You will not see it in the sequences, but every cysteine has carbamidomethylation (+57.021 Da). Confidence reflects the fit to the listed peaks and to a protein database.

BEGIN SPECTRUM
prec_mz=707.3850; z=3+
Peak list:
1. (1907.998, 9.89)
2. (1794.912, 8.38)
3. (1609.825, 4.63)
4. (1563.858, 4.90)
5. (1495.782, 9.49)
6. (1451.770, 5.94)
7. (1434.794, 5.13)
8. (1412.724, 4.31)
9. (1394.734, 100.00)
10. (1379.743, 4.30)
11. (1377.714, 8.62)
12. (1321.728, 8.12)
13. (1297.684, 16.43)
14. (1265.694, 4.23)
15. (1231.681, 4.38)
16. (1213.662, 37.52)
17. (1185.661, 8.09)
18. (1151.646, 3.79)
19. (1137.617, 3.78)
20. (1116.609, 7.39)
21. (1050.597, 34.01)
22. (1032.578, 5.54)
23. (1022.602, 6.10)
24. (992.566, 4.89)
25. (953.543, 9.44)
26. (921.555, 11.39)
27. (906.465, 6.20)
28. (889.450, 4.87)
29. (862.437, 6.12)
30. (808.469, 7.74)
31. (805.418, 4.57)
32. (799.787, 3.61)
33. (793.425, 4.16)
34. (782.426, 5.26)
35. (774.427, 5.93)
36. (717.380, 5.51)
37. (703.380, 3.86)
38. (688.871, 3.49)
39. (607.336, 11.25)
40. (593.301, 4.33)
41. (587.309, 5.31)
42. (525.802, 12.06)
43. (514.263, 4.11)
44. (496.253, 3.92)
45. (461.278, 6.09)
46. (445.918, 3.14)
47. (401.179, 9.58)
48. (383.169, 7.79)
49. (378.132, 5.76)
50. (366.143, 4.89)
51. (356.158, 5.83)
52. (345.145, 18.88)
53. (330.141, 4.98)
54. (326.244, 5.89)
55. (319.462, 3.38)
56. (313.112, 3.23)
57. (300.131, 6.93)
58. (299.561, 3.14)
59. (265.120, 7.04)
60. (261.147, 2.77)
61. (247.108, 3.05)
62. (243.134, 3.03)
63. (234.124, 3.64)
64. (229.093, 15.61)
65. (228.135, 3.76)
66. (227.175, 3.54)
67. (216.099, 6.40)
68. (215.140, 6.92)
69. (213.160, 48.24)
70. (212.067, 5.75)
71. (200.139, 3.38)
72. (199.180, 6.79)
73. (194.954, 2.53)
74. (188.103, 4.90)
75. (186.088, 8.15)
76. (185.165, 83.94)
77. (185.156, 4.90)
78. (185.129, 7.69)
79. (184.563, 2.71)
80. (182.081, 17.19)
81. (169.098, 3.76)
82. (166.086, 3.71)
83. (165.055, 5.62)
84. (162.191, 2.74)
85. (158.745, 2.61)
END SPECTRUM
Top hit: VIIANNTPPLRKSEIEYY
Certainty: high, 99%
Alternatives: none
PTMs: none; Calculated monoisotopic mass: 2119.1314 Da; Precursor mass error: +0.9 ppm; Backbone bonds with an ion: 9 of 17; Protein: Large ribosomal subunit protein eL30 (rpl-30, Q9XWS4); Taxon: Caenorhabditis elegans; Precursor neutral mass: 2119.133 Da; Order not fixed by the main ion series: V1-I2, P9-E16
Identified fragments: 182.081 is y1, 185.129 is IA internal, 185.165 is a2, 186.088 is AN internal, 188.103 is NT-CO internal, 199.180 is II-CO internal, 213.160 is b2, 215.140 is EI-CO internal, 216.099 is NT internal, 227.175 is II internal, 229.093 is NN internal, 243.134 is EI internal, 300.131 is ANN internal, 326.244 is b3, 330.141 is NNT internal, 345.145 is y2, 401.179 is ANNT internal, 688.871 is y11-H2O 2+, 805.418 is y13 2+, 862.437 is y14 2+, 889.450 is y15-NH3 2+, 1297.684 is y10, 1377.714 is y11-NH3, 1394.734 is y11, 1495.782 is y12, 1609.825 is y13, 1794.912 is y15, 1907.998 is y16

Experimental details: The biological source of the sample is Caenorhabditis elegans. Meiotic nuclei isolated from young adults; anti-HA immunoprecipitation of SYP-4::HA, SDS-PAGE, in-gel trypsin or chymotrypsin digestion; nanoLC C18 (HSS T3) coupled to Orbitrap Fusion Lumos, positive mode, data-dependent MS/MS; Mascot search with phospho (STY). Sample conditions: strain: syp-4::ha(ie29); gfp::cosa-1(meIs8); genotype: HA-tagged SYP-4, GFP-tagged COSA-1; material: meiotic nuclei from germline; time: young adult (48 hours after L1); medium: peptone-enriched nematode growth medium with E. coli OP50; treatment: bait: anti-HA antibody (SYP-4::HA); extract: anti-HA immunoprecipitation, in-gel digestion. Proteins were proteolysed with chymotrypsin.